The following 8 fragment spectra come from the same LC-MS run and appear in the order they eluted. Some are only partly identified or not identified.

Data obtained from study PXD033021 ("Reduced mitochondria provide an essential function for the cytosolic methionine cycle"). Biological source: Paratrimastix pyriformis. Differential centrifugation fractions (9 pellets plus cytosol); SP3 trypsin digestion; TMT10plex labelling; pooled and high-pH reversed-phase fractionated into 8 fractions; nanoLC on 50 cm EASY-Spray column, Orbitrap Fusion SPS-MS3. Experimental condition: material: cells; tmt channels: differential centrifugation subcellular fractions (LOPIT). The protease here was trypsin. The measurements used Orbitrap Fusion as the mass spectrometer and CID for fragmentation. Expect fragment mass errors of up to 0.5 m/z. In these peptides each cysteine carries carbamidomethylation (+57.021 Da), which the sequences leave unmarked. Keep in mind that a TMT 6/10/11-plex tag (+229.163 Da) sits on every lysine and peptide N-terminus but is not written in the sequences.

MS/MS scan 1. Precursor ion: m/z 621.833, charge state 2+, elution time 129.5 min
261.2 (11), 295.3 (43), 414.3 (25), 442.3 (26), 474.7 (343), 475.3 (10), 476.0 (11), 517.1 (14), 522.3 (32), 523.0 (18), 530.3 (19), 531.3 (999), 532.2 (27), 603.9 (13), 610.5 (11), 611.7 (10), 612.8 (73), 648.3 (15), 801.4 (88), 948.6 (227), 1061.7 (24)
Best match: LASDGQFLY (0.99)
From protein: ZZ-type domain-containing protein (PAPYR_6904, A0ABQ8UJT9)
Species: Paratrimastix pyriformis
Annotated peaks: 295.3 y2 | 414.3 b2 | 442.3 y3 | 612.8 precursor-H2O++ | 801.4 b6 | 948.6 b7 | 1061.7 b8

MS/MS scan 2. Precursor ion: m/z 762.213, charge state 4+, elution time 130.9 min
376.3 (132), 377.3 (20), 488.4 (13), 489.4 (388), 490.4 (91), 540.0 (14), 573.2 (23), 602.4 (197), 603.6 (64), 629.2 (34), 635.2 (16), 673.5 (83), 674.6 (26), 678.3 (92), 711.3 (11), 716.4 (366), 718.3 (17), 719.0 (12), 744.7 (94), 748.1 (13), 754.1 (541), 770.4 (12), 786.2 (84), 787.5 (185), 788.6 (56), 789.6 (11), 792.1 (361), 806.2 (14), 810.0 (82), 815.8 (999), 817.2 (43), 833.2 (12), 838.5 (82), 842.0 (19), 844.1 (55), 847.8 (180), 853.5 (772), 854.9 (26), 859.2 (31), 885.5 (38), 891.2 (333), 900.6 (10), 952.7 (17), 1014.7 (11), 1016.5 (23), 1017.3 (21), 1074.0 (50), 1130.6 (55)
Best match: AALILHDDKAPISVENINAILK (0.99)
From protein: 60S acidic ribosomal protein P1 (PAPYR_11748, A0ABQ8U5K9)
Species: Paratrimastix pyriformis
Annotated peaks: 376.3 y1 | 377.3 y1 isotope | 489.4 y2 | 490.4 y2 isotope | 602.4 y3 | 603.6 y3 isotope | 673.5 y4 | 674.6 y4 isotope | 678.3 b15+++ | 716.4 b16+++ | 754.1 b10++ or b17+++ | 787.5 y5 | 788.6 y5 isotope | 792.1 b18+++ | 815.8 b19+++ | 853.5 b20+++ | 859.2 b12++ | 891.2 b21+++ | 1016.5 b15++ | 1130.6 b17++

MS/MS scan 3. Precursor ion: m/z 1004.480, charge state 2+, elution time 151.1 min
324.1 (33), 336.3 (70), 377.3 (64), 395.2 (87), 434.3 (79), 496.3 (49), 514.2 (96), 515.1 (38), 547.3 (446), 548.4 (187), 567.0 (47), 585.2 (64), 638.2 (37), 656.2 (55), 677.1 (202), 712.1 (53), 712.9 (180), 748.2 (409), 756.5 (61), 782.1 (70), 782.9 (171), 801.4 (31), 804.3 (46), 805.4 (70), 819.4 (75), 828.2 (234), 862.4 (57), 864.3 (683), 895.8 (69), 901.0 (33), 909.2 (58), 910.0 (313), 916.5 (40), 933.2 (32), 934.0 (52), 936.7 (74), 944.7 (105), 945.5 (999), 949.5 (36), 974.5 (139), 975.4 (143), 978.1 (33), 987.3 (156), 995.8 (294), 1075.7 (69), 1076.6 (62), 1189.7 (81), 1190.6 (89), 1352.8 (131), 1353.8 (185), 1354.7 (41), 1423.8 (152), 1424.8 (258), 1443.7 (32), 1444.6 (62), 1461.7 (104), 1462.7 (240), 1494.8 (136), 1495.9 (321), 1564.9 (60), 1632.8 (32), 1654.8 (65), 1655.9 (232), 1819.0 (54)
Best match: FGLPCGLTNYAACYAT (0.99)
From protein: 60S ribosomal protein L5 (PAPYR_5505, A0ABQ8UHN3)
Species: Paratrimastix pyriformis
Annotated peaks: 336.3 y3-H2O | 377.3 b1 | 434.3 b2 | 496.3 y4-H2O | 514.2 y4 | 515.1 y4 isotope | 547.3 b3 | 548.4 b3 isotope | 585.2 y5 | 638.2 y6-H2O | 656.2 y6 | 801.4 y7-H2O | 804.3 b5 | 819.4 y7 | 916.5 y8-NH3 | 933.2 y8 | 974.5 b7 | 995.8 precursor-H2O++ | 1075.7 b8 | 1189.7 b9 | 1352.8 b10 | 1423.8 b11 | 1443.7 y13-H2O | 1444.6 y13-NH3 | 1461.7 y13 | 1494.8 b12 | 1654.8 b13

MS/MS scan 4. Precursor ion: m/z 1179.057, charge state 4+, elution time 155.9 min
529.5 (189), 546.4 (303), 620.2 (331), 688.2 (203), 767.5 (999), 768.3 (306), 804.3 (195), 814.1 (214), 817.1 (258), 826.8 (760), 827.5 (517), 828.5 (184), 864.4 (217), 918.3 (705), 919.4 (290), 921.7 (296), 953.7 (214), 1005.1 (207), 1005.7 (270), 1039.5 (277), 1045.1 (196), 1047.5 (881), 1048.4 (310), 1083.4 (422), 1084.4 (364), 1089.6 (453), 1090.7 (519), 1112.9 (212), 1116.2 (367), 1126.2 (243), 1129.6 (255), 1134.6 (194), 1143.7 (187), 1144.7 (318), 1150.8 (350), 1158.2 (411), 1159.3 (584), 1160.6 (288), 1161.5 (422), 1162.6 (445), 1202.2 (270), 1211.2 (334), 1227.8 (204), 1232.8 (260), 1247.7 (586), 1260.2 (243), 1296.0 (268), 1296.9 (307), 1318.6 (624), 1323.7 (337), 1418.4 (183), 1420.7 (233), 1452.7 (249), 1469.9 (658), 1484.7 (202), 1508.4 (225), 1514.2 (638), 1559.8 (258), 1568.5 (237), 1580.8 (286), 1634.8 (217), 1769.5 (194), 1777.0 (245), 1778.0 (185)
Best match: IYNFPPQAYEQALDELQTSDQQQSQLEAAEENEEELER at M+1 (0.85)
From protein: Protein MAK16 homolog (PAPYR_2647, A0ABQ8URN0)
Species: Paratrimastix pyriformis
Annotated peaks: 546.4 y4 | 767.5 b4 | 768.3 b4 isotope | 804.3 y6 | 864.4 b5 | 918.3 y7 | 919.4 y7 isotope | 1005.1 b15++ | 1047.5 y8 | 1048.4 y8 isotope | 1089.6 b7 | 1143.7 b8-NH3 | 1160.6 b8 | 1247.7 y10 | 1296.0 y22++ | 1318.6 y11 | 1323.7 b9 | 1452.7 b10 | 1580.8 b11 | 1634.8 b12-NH3 | 1777.0 y30++

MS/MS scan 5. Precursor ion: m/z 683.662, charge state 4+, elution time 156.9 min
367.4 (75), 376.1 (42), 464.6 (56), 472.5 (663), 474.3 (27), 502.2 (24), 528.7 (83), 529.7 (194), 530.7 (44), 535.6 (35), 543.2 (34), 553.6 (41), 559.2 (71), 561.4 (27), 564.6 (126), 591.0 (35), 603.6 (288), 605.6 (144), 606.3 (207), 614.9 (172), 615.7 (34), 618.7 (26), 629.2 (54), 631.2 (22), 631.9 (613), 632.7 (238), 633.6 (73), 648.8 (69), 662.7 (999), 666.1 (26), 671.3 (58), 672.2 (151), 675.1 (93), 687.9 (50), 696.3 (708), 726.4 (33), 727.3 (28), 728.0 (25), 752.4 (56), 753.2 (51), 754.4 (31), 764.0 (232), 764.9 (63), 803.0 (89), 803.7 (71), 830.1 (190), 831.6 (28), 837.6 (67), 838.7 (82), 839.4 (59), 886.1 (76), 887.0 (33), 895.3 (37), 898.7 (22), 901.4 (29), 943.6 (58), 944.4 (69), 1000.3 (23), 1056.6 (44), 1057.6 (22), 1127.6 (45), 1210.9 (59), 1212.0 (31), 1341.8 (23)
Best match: TLVN[Deamidated]GDLLATIQGFDPIKK (0.90)
From protein: Uncharacterized protein (PAPYR_6005, A0ABQ8UGD1)
Species: Paratrimastix pyriformis
Annotated peaks: 376.1 y1 | 472.5 y4++ or b7++ | 528.7 b8++ | 529.7 y5++ or y10-H2O+++ | 564.6 b9++ | 603.6 y6++ | 614.9 b10++ | 631.9 y7++ | 662.7 b11-H2O++ | 696.3 y8++ | 752.4 y9++ | 764.0 b13++ | 803.0 y10++ | 837.6 b14++ | 838.7 y11++ | 1056.6 b8 | 1057.6 b8 isotope | 1127.6 b9 | 1341.8 b11

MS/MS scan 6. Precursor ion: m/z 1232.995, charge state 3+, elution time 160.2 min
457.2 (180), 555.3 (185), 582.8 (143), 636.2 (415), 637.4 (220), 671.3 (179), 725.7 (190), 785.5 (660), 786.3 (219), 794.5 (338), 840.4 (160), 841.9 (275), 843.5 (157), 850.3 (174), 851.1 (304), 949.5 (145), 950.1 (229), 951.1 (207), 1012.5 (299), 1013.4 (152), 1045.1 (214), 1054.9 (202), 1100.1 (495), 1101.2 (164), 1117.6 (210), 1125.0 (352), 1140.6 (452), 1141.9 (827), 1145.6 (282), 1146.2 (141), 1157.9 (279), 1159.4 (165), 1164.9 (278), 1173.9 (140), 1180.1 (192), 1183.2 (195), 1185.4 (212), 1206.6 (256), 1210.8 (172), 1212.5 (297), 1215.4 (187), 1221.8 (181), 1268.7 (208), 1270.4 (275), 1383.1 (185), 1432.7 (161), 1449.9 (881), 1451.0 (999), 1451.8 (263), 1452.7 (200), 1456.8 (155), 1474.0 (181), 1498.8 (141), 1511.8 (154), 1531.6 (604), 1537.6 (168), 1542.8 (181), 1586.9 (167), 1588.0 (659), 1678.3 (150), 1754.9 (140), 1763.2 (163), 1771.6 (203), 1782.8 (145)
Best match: LLVDDNLQQDDN[Deamidated]SVVLVHPNTMAALDLFK (0.70); LLVDDNLQQDDNSVVLVHPN[Deamidated]TMAALDLFK (0.10)
Positional isomers that this scan does not fully resolve.
Annotated peaks for the leading candidate: 555.3 b3 | 636.2 y3 | 785.5 b5 | 786.3 b5 isotope | 843.5 y13++ | 851.1 b13++ | 949.5 y15++ | 1012.5 b7 | 1013.4 b7 isotope | 1100.1 y18++ | 1125.0 b18++ | 1140.6 b8 | 1157.9 y19++ | 1215.4 y20++ | 1268.7 b9 | 1432.7 y11-NH3 | 1449.9 y11 | 1451.0 y11 isotope | 1456.8 y24++ | 1474.0 b25++ | 1498.8 b11 | 1531.6 b26++ | 1586.9 y12 | 1588.0 b27++ | 1678.3 y28++

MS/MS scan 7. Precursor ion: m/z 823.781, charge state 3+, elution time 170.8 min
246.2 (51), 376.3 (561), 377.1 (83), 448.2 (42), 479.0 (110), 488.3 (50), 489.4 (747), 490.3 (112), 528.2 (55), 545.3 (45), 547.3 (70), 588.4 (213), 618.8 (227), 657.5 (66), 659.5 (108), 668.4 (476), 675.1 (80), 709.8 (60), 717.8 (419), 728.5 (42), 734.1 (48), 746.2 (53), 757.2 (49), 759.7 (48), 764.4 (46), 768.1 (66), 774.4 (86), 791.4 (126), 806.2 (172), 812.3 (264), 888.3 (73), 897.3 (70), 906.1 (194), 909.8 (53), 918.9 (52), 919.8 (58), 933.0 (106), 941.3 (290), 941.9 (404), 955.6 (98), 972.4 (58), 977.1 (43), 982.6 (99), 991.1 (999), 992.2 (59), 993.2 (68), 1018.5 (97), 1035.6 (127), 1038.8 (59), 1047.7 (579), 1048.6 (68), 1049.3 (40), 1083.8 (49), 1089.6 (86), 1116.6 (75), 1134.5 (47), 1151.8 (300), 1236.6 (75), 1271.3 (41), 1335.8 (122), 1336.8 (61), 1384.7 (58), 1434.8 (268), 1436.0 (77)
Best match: TSNN[Deamidated]VIDDFVVFNDAVLK (0.45); TSN[Deamidated]NVIDDFVVFNDAVLK (0.45)
Positional isomers that this scan does not fully resolve.
From protein: Proteasomal ubiquitin receptor ADRM1 (PAPYR_10377, A0ABQ8U638)
Species: Paratrimastix pyriformis
Annotated peaks for the leading candidate: 376.3 y1 | 377.1 y1 isotope | 489.4 y2 | 490.3 y2 isotope | 588.4 y3 | 618.8 b9++ | 659.5 y4 | 668.4 b10++ | 717.8 b11++ | 774.4 y5 | 791.4 b12++ | 806.2 y12++ | 906.1 b14++ | 933.0 b15-H2O++ or b15-NH3++ | 941.9 b15++ | 991.1 b16++ | 1035.6 y7 | 1047.7 b17++ | 1089.6 b8 | 1116.6 y8-H2O | 1236.6 b9 | 1335.8 b10 | 1336.8 b10 isotope | 1434.8 b11 | 1436.0 b11 isotope

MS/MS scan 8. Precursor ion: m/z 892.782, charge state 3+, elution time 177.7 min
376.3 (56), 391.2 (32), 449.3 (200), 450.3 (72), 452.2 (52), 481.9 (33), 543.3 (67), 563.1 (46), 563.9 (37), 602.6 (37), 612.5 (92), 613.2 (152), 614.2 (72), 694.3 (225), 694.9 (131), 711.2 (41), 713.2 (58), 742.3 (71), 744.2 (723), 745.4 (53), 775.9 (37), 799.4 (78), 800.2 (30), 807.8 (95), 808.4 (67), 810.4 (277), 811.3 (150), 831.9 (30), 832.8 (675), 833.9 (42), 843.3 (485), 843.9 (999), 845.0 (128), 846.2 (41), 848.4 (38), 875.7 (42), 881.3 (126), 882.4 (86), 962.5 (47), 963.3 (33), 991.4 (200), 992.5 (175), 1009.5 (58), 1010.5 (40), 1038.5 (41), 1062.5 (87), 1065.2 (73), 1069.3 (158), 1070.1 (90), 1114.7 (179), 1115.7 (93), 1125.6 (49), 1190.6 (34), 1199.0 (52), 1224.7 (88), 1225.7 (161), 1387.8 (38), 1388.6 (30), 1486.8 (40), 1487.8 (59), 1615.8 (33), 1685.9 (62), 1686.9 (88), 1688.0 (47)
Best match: LMEPVYYVYVQAPADCVPAVY (0.90)
From protein: Small nuclear ribonucleoprotein component (PAPYR_3939, A0ABQ8UKZ9)
Species: Paratrimastix pyriformis
Annotated peaks: 449.3 y4 | 450.3 y4 isotope | 694.3 b9++ | 744.2 b10++ | 799.4 b5 | 807.8 b11++ | 843.9 b12++ | 962.5 b6 | 963.3 b6 isotope | 991.4 y9 | 1062.5 y10 | 1065.2 b16++ | 1114.7 b17++ | 1125.6 b7 | 1190.6 y11 | 1224.7 b8 | 1387.8 b9 | 1388.6 b9 isotope | 1486.8 b10 | 1685.9 b12